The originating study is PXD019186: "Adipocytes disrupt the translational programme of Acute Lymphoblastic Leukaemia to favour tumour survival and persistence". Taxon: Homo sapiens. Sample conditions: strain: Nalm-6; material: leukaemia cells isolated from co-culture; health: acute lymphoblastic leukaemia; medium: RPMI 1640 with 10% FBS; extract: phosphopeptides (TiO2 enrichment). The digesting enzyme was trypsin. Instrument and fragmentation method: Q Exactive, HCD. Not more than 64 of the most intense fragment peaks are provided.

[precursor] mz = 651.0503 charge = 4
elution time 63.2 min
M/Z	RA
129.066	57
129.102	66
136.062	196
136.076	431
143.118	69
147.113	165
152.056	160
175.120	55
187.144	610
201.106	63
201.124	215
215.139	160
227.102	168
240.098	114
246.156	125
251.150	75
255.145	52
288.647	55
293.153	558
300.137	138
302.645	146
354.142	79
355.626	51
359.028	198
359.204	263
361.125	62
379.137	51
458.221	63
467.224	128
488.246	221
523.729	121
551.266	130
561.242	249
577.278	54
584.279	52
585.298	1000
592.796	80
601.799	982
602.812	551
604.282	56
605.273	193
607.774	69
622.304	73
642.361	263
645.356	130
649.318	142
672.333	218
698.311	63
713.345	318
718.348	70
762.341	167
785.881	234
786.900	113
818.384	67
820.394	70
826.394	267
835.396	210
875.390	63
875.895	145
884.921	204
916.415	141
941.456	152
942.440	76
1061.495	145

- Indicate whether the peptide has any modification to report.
  Yes. Modification list: phosphorylation on S8.

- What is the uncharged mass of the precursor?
  2600.172 Da = 4 × (m/z − 1.00728).

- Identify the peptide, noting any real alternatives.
  1) QQDLHLES[Phospho]PQRQPEYSPESPR (prob. 99%)

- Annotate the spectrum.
  136.076: immonium Y | 175.120: y1+ | 227.102: internal PE | 240.098: b2-NH3+ | 251.150: internal LH | 255.145: y2-NH3+ | 293.153: y5++ | 302.645: b5-H2O++ | 354.142: b3-H2O+ | 359.204: y3+ | 467.224: b4-H2O+ | 488.246: y4+ | 585.298: y5+ | 604.282: b5-H2O+ | 605.273: b5-NH3+ | 672.333: y6+ | 698.311: b11-NH3++ | 718.348: b6-NH3+ | 762.341: b12-NH3++ | 785.881: y13++ | 820.394: y14-H3PO4++ | 835.396: y7+ | 875.390: b14-NH3++ | 884.921: y15-H3PO4++ | 941.456: y16-H3PO4++ | 1061.495: y9+

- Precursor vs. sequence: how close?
  Theory gives m/z 651.0487; the error is then +2.5 ppm.

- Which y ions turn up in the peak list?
  y1, y3, y4, y5, y6, y7, y9 and y13.

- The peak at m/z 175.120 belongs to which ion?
  m/z: 175.120 | Ion: y1+ | Description: the last residue (R), charge 1+

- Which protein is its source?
  Coiled-coil domain-containing protein 86 (CCDC86, Q9H6F5), residues 95 to 115.